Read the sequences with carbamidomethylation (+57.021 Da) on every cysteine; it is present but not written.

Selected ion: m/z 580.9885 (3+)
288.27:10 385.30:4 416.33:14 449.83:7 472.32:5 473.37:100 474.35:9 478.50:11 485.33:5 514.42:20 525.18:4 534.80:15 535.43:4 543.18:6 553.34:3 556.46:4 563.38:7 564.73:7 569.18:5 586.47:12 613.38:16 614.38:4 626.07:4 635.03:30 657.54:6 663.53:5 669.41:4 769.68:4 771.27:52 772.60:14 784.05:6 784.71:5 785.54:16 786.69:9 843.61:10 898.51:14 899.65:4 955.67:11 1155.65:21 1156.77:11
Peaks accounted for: 288.27 y2 +LR | 416.33 y3 +Q | 473.37 y4 +G | 586.47 y5 +L | 657.54 y6 +A | 772.60 y7 +D | 843.61 y8 +A | 771.27 y15 2+ | 385.30 b4 | 613.38 b6 +EV | 785.54 b8 +TA | 898.51 b9 +I | 449.83 b9 2+ | 485.33 b10 2+ +A | 1155.65 b12 +DA | 635.03 b13 2+ +L | 663.53 b14 2+ +G | 784.05 b16 2+ +QL | 626.07 b13-H2O 2+ | 514.42 b5 or y10 2+ | 474.35 y4 iso1 | 786.69 b8 iso1 | 899.65 b9 iso1 | 1156.77 b12 iso1
Call: LSPSEVTAIADALGQLR
Conf.: very high
Elemental formula: C75H129N21O26
Precursor error: +1.1 ppm
Intensity explained: 80%
Backbone bonds with an ion: 12 of 16
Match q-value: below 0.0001
Protein match: UPF0435 protein SAV1880 (SAV1880, Q99T01)
Position in protein: 50-66
Residues the ladder does not order: L1-S2, P3-S4, E5-V6, T7-A8

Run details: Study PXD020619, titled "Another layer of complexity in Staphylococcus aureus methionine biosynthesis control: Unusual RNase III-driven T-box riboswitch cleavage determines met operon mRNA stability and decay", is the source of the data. Biological source: Staphylococcus aureus subsp. aureus str. Newman. Conditions of this sample: strain: Newman; material: cells; medium: chemically defined medium without methionine; treatment: methionine addition after methionine deprivation; dose: 10 mM methionine; time: 60 min after methionine addition; method: Orbitrap Elite, label-free. Proteins were subjected to digestion with trypsin. Fragment ions were generated by CID. Fragments were measured at unit resolution, so match them within 0.5 m/z.